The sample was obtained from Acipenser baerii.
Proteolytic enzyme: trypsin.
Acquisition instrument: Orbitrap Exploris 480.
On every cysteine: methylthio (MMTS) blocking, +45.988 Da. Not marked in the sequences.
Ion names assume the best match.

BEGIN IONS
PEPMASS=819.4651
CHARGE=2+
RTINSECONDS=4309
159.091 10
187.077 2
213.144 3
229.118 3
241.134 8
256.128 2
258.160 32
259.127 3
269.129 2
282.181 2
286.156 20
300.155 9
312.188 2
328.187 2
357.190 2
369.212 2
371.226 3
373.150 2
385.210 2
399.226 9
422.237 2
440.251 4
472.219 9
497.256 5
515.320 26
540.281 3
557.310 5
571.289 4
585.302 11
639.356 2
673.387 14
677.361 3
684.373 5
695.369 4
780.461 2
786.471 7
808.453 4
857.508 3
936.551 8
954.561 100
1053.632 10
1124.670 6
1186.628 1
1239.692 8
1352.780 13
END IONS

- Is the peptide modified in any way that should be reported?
  No, none.

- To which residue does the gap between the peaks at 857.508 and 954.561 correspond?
  Spacing 97.053 -> proline (P), residue mass 97.053.

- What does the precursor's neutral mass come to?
  1636.916 Da, i.e. (m/z − 1.00728) × 2.

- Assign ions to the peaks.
  515.32 is y5, 673.39 is y7, 786.47 is y8, 857.51 is y9, 954.56 is y10, 1053.63 is y11, 1124.67 is y12, 1239.69 is y13, 1352.78 is y14, 286.16 is b2, 585.30 is b5, 684.37 is b6, 936.55 is y10-H2O, 258.16 is a2, 557.31 is a5, 229.12 is internal LD, 256.13 is internal GTP, 282.18 is internal PAI, 300.16 is internal LDA, 328.19 is internal VLD, 369.21 is internal IGTP, 399.23 is internal VLDA, 440.25 is internal PAIGT, 159.09 is Imm-W

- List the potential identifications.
  WVLDAVPAIGTPSALK (high, 99%)